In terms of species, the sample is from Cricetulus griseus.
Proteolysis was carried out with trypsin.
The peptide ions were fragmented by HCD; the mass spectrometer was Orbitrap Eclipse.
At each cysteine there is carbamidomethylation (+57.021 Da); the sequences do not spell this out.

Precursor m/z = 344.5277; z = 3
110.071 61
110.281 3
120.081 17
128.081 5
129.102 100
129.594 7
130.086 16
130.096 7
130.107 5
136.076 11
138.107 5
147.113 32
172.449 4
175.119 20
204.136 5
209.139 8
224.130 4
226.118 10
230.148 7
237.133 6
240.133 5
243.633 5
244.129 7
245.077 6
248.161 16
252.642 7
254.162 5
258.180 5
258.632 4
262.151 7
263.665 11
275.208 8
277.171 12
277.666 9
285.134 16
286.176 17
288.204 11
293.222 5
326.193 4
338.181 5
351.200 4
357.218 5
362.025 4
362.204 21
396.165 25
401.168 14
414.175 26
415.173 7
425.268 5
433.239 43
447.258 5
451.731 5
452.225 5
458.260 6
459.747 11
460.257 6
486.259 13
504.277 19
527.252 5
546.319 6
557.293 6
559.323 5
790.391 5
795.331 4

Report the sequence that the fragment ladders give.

Precursor m/z = 344.5277, charge = 3+, neutral mass = 1030.561 Da.

y series | from C-terminus | start H2O + H+ (19.018):
y1 147.113: +128.095 = K
y2 248.161: +101.048 = T
y3 362.204: +114.043 = N
y4 433.239: +71.035 = A
y5 546.319: +113.080 = L/I
y7 790.391: +244.072 = a gap that could be D + E, or M(+15.99) + P
The whole peptide (MH+) lies 241.18 above the last y ion, matching a gap that could be K + L/I

b series | from N-terminus | start H+ (1.007):
b 357.218: +356.211 = a gap of unknown composition
b 486.259: +129.041 = E

Across the two ladders, b 357.218 to the complement of y 790.391: 115.03 = D

These steps get as far as (241.18 Da)DELANTK, leaving the gaps open. Read L as L or I.

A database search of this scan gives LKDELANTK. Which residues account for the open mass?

241.18 = LK (calculated 241.179)
Whole peptide: calculated 1030.566 Da, measured 1030.561.

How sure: 99%
Fragment assignments: y1-H2O = 129.102, y1-NH3 = 130.086, y1 = 147.113, y2-H2O = 230.148, b4++ = 243.633, y2 = 248.161, y6++ = 338.181, b3 = 357.218, y3 = 362.204, y4 = 433.239, a4 = 458.260, y8++ = 459.747, b4 = 486.259, y5 = 546.319, y7 = 790.391